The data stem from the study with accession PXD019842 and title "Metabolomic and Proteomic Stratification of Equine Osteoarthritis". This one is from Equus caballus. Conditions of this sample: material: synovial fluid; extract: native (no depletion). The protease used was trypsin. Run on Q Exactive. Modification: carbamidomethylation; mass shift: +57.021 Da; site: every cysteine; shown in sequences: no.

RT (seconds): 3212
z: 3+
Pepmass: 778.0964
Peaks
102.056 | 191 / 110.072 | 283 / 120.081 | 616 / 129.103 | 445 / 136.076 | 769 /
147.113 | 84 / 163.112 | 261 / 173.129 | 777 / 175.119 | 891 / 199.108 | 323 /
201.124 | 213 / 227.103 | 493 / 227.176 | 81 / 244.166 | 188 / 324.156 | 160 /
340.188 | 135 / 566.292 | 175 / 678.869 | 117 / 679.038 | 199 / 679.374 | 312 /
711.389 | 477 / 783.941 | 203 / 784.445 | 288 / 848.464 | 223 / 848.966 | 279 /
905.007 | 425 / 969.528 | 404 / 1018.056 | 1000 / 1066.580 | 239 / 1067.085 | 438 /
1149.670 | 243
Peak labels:
y1: 175.119
y4: 566.292
y5: 679.374
y5++: 340.188
y9: 1149.670
y12++: 783.941
y13++: 848.464
y14++: 905.007
y15++: 969.528
y16++: 1018.056
y16+++: 679.038
y17++: 1066.580
y17+++: 711.389
b2: 201.124
a2: 173.129
int PE-CO: 199.108
int PE: 227.103
int IL: 227.176
int PPE: 324.156
imm E: 102.056
imm F: 120.081
imm Y: 136.076
y12++ iso1: 784.445
y13++ iso1: 848.966
y17++ iso1: 1067.085
Candidates, best first: {"SLPPELEFNRPFILIIYDR": "99%"}
PTMs: none | Calculated mass: 2331.2627 Da | Matched intensity: 87% | Bonds covered: 10 of 18 | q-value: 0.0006 | Measured neutral mass: 2331.267 Da | Order taken from the database: S1-L2, F8-R10, P11-L14, I16-D18